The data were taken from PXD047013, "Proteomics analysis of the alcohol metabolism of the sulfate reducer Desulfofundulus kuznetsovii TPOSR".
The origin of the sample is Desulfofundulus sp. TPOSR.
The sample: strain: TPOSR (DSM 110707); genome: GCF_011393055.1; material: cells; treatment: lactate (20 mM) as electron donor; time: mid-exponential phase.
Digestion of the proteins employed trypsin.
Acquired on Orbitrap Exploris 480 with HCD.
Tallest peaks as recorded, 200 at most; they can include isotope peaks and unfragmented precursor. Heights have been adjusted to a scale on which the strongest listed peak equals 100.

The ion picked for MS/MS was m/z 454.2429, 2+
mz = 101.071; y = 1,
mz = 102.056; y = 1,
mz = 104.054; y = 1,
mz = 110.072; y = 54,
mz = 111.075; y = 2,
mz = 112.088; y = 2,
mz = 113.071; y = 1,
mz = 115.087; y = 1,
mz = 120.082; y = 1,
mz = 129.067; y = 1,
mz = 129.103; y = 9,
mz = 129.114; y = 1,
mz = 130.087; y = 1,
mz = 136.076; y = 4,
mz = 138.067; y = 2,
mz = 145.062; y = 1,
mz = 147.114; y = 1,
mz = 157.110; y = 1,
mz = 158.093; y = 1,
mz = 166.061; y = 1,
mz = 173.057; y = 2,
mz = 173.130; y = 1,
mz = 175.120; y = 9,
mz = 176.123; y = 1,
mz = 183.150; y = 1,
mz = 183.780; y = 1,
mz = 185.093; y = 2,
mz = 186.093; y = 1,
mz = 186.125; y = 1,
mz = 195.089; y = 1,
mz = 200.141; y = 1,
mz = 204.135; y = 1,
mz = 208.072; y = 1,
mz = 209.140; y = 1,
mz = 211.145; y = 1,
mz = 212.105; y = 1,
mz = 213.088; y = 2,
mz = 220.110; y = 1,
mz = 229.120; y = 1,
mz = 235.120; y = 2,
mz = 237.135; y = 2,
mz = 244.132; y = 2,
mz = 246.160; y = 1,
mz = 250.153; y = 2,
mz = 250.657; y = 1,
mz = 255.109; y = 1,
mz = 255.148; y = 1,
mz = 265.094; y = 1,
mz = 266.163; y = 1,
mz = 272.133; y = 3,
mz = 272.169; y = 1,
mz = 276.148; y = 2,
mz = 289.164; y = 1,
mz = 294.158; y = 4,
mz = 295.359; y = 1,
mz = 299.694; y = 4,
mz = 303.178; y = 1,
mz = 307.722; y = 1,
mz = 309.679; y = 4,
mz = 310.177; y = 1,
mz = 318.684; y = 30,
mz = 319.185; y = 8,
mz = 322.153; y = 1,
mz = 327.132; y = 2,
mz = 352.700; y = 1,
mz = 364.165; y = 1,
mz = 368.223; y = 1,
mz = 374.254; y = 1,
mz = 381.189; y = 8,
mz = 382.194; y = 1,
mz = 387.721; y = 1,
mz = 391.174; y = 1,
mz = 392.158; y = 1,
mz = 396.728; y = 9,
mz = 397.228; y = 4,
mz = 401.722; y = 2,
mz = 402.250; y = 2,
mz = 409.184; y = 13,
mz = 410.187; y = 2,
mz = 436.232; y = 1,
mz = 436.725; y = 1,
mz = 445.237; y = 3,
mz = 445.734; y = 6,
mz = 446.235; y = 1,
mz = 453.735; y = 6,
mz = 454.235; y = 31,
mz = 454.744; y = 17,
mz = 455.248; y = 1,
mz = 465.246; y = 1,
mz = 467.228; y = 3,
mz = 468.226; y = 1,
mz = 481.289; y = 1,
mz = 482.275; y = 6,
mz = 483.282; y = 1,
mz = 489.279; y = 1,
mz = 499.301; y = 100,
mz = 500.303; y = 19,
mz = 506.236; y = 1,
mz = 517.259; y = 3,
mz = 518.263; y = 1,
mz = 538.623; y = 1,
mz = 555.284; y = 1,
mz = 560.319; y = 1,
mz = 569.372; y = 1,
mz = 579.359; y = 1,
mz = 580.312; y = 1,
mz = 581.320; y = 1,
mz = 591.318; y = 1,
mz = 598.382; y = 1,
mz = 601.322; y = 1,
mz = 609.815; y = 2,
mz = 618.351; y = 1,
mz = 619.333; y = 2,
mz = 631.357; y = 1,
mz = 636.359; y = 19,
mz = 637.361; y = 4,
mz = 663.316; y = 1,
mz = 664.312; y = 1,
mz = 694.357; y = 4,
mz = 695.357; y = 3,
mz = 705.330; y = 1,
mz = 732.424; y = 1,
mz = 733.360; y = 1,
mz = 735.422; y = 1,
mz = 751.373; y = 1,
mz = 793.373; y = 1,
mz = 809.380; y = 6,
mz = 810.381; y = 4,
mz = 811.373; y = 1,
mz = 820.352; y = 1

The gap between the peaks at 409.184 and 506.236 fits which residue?
It works out to 97.052, which fits proline (P) (residue mass 97.053).

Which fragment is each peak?
y1 175.120, y2 289.164, y3 402.250, y4 499.301, y4^2+ 250.153, y5 636.359, y5^2+ 318.684, y6 735.422, y7^2+ 396.728, b2 173.057, b4 409.184, b5 506.236, b7 733.360, y1-H2O 157.110, y1-NH3 158.093, y2-NH3 272.133, y4-H2O 481.289, y4-NH3 482.275, y5-NH3 619.333, b4-H2O 391.174, a2 145.062, a3 244.132, a4 381.189, prec-H2O^2+ 445.237, prec-NH3^2+ 445.734, int PI-CO 183.150, int VH-CO 209.140, int PI 211.145, int HP 235.120, int VH 237.135, int GVH 294.158, immonium H 110.072, immonium R-NH3 112.088, immonium R 129.114, immonium H M+1 111.075, y1 M+1 176.123, y4^2+ M+1 250.657, y5^2+ M+1 319.185, a4 M+1 382.194, y7^2+ M+1 397.228, b4 M+1 410.187, prec-NH3^2+ M+1 446.235, y4-NH3 M+1 483.282, y4 M+1 500.303, y5 M+1 637.361

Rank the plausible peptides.
DGVHPINR, probability 99%

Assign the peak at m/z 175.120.
Assignment for m/z 175.120: y1, i.e. the last residue (R), charge 1+.

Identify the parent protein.
Bifunctional protein FolD (folD, A0A1M6I5N1, Desulfofundulus thermosubterraneus), residues 120 to 127.

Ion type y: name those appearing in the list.
y1, y2, y3, y4, y5, y6 and y7.

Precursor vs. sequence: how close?
From the calculated m/z, 454.2409, an error of +4.5 ppm follows.